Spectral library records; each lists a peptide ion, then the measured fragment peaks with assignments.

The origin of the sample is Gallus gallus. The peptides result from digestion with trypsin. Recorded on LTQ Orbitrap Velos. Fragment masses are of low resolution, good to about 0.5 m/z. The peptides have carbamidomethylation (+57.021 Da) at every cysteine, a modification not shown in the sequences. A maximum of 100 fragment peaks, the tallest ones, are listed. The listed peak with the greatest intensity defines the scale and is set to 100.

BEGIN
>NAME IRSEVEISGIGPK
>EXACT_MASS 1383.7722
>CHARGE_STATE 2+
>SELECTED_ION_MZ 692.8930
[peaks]
226.27 [6] y2-H2O;
244.08 [11] y2;
295.03 [7];
301.14 [17] y3;
336.17 [8];
359.18 [6];
430.37 [9];
437.26 [11];
453.26 [9] y5-H2O;
471.18 [9] y5;
481.36 [7];
486.58 [12];
487.49 [8];
498.62 [17];
521.35 [11];
535.41 [9];
540.47 [9];
554.83 [7];
557.45 [6] a5;
558.39 [10] y6;
560.71 [8];
562.32 [15];
581.48 [7];
584.28 [10];
585.43 [7];
586.43 [7];
587.29 [14];
590.51 [9];
592.37 [9];
595.93 [8];
602.51 [11];
611.14 [8];
618.74 [7];
621.80 [9];
624.12 [14];
625.28 [8];
626.44 [10];
627.65 [11];
628.44 [9];
629.53 [7];
631.39 [10];
632.82 [20];
633.91 [13];
640.33 [40];
644.84 [13];
645.89 [7];
647.61 [8];
648.28 [24];
649.29 [100];
652.55 [15];
653.38 [8];
654.16 [12];
656.43 [11];
657.81 [35];
658.45 [16];
659.73 [16];
660.59 [25];
661.67 [36];
663.29 [25];
665.12 [9];
666.45 [37];
667.38 [21];
699.53 [12];
701.64 [9];
702.87 [7];
714.40 [14] b6;
715.32 [15];
724.24 [6];
755.52 [32];
758.08 [30];
769.67 [13];
776.13 [7];
789.56 [9];
791.22 [6];
792.97 [7];
800.68 [9];
827.50 [7] b7;
856.62 [7];
861.92 [13];
885.61 [20];
899.42 [25] y9;
900.92 [8];
903.48 [8];
908.79 [6];
914.38 [9] b8;
931.89 [7];
950.11 [9];
958.77 [10];
971.72 [20];
984.61 [7];
1013.54 [11];
1056.71 [28];
1057.75 [9];
1061.62 [10];
1084.74 [24] b10;
1085.81 [8] b10 iso1;
1115.63 [8] y11;
1116.54 [12];
1141.60 [27] b11;
1142.82 [10]
END
Confidence: 99%